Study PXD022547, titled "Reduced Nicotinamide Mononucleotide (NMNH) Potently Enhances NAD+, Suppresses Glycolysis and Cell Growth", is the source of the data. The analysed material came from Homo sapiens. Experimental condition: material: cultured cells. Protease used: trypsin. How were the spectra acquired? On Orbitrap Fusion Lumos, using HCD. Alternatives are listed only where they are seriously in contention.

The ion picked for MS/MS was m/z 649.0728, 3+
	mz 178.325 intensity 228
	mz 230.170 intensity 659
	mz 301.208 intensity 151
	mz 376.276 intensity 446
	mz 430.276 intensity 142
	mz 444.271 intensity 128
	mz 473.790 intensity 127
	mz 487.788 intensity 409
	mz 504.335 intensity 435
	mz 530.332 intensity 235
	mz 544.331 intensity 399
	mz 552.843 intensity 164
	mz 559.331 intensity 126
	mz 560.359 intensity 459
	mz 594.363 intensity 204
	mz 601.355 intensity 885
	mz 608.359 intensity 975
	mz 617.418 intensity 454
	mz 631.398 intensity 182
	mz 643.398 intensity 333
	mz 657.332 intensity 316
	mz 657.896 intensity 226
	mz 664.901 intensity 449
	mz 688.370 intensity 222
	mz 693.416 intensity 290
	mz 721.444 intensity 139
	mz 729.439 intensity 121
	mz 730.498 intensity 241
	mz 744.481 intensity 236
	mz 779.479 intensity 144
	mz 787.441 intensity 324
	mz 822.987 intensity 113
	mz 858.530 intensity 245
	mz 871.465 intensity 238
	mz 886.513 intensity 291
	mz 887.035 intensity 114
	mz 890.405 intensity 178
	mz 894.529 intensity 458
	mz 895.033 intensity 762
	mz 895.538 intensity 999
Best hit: [TMT6plex]-DK[TMT6plex]NASLQLLQK[TMT6plex] - 99%
Modified residues: a TMT 6/10/11-plex tag on the N-terminus, a TMT 6/10/11-plex tag on K2 and a TMT 6/10/11-plex tag on K11
Chemical formula: C78[13C]12H156N19[15N]3O24
Theoretical neutral mass: 1944.1976 Da
Precursor mass error: -0.6 ppm
Share of listed intensity explained: 38%
Cleavages seen: 7 of 10
Stretches of unproven order: D1-A4
Fragment ions: 376.28 = y1, 504.34 = y2, 617.42 = y3, 730.50 = y4, 444.27 = b4++, 487.79 = b5++, 544.33 = b6++, 608.36 = b7++, 664.90 = b8++, 721.44 = b9++, 643.40 = precursor-NH3+++, 230.17 = cleaved tag